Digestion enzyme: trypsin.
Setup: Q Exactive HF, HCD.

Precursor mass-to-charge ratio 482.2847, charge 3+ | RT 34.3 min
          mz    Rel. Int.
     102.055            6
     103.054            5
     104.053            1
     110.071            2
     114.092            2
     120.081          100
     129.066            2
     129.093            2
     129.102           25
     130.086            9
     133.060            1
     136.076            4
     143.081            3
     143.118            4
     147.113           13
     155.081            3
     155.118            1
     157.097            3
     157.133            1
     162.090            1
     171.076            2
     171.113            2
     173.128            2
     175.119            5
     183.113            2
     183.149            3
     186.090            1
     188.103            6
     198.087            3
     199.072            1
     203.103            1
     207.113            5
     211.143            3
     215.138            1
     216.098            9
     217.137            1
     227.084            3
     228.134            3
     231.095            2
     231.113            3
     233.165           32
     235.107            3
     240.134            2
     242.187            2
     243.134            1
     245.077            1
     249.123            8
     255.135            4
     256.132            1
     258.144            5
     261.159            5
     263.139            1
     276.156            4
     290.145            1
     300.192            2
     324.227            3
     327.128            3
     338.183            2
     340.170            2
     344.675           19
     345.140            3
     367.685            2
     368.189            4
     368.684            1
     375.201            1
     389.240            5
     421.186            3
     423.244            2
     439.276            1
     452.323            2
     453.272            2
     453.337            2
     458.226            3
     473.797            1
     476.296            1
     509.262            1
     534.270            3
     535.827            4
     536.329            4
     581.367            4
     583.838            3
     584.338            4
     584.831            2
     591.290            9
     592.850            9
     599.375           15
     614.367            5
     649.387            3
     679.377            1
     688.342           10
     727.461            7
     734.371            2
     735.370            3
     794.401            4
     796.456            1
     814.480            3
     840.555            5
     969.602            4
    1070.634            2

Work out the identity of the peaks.
y1 = 147.113; y2 = 276.156; y3 = 389.240; y5 = 599.375; y5 2+ = 300.192; y6 = 727.461; y7 = 840.555; y8 = 969.602; y9 = 1070.634; y9 2+ = 535.827; y10 2+ = 592.850; y11 2+ = 649.387; b2 = 261.159; b3 = 375.201; y1-H2O = 129.102; y1-NH3 = 130.086; y2-H2O = 258.144; y5-H2O = 581.367; y8-H2O 2+ = 476.296; y10-H2O 2+ = 583.838; y10-NH3 2+ = 584.338; a2 = 233.165; int PI-CO = 183.149; int NT-CO = 188.103; int NT-H2O = 198.087; int PI = 211.143; int EI-CO = 215.138; int NT = 216.098; int IN = 228.134; int IK = 242.187; int EI = 243.134; int PIL = 324.227; int NTE-H2O = 327.128; int NTE = 345.140; int IKPI = 452.323; int PILE = 453.272; int INTE = 458.226; Imm-E = 102.055; Imm-F = 120.081; y9 2+ isotope = 536.329

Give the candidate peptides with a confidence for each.
FINTEIKPILEK, probability 99%

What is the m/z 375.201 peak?
That's b3 at m/z 375.201, in other words the first 3 residues (FIN), charge 1+.

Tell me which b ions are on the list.
b2 and b3.

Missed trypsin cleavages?
Zero missed sites.